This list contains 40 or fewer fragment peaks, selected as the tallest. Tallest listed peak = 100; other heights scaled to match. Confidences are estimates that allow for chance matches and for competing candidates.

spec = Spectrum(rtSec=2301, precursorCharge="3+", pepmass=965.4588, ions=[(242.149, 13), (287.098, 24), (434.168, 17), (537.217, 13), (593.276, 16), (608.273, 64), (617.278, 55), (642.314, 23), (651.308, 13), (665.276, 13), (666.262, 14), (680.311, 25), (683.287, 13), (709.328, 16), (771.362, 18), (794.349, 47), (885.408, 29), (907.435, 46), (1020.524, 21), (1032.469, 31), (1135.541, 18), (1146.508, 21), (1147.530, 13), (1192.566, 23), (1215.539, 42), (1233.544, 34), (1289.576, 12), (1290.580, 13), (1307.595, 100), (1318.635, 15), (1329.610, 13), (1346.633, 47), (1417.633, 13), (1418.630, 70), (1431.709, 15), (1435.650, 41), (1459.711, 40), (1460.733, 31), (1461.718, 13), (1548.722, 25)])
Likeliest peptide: IRQEDENFNSLLQN[Deamidated]GDILNSSTEEK
Probability correct: 99%
Modifications: deamidation on N14
Formula: C120H192N34O49
Monoisotopic mass: 2893.3577 Da
Intensity explained: 85%
Bond coverage: 16 of 24
Residues the ladder does not order: I1-D5, S21-K25
Annotated peaks: 242.149 -> LQ internal; 593.276 -> y5; 608.273 -> b10-H2O^2+; 617.278 -> b10^2+; 642.314 -> b5; 680.311 -> y6; 709.328 -> y13-H2O^2+; 771.362 -> b6; 794.349 -> y7; 885.408 -> b7; 907.435 -> y8; 1020.524 -> y9; 1032.469 -> b8; 1135.541 -> y10; 1146.508 -> b9; 1192.566 -> y11; 1215.539 -> b10-H2O; 1233.544 -> b10; 1289.576 -> y12-H2O; 1290.580 -> y12-NH3; 1307.595 -> y12; 1318.635 -> a11; 1329.610 -> b11-NH3; 1346.633 -> b11; 1417.633 -> y13-H2O; 1418.630 -> y13-NH3; 1431.709 -> a12; 1435.650 -> y13; 1459.711 -> b12; 1548.722 -> y14

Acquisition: This sample is of Homo sapiens origin. Sample conditions: run type: fraction series; strain: Hep3B; material: cells; health: hepatocellular carcinoma; method: Q Exactive, data-dependent LC-MS/MS; fraction: fraction 1. How were the ions fragmented? By HCD.